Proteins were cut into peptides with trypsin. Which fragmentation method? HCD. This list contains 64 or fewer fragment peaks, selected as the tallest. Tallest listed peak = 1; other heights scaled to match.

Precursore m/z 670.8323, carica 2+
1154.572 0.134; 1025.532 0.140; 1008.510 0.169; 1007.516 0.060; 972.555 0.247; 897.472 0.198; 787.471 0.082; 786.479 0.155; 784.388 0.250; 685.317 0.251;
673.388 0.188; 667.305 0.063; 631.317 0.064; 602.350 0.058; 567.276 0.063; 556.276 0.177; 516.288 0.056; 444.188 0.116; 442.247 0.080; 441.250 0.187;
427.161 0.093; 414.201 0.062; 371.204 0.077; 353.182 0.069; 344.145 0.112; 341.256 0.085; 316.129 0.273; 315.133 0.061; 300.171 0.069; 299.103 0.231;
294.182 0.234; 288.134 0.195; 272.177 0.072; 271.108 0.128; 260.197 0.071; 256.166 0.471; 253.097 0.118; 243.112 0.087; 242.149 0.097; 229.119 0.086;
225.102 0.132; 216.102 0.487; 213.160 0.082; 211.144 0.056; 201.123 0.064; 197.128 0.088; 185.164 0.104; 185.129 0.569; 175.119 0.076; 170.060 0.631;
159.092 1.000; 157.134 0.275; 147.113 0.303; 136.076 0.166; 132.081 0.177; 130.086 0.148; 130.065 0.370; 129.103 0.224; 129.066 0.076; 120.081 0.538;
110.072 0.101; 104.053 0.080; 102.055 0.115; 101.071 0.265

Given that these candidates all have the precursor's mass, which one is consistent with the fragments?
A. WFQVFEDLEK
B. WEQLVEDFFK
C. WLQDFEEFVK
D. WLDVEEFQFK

The answer is WEQLVEDFFK, option B. Matched b and y fragment ions: 3 for A, 11 for B, 3 for C and 5 for D.

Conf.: 99%
Peak labels:
m/z 147.113: y1
m/z 294.182: y2
m/z 441.250: y3
m/z 556.276: y4
m/z 685.317: y5
m/z 784.388: y6
m/z 897.472: y7
m/z 1025.532: y8
m/z 1154.572: y9
m/z 316.129: b2
m/z 444.188: b3
m/z 129.103: y1-H2O
m/z 130.086: y1-NH3
m/z 667.305: y5-H2O
m/z 1007.516: y8-H2O
m/z 1008.510: y8-NH3
m/z 427.161: b3-NH3
m/z 288.134: a2
m/z 344.145: internal-VED
m/z 101.071: immonium Q
m/z 102.055: immonium E
m/z 120.081: immonium F
m/z 159.092: immonium W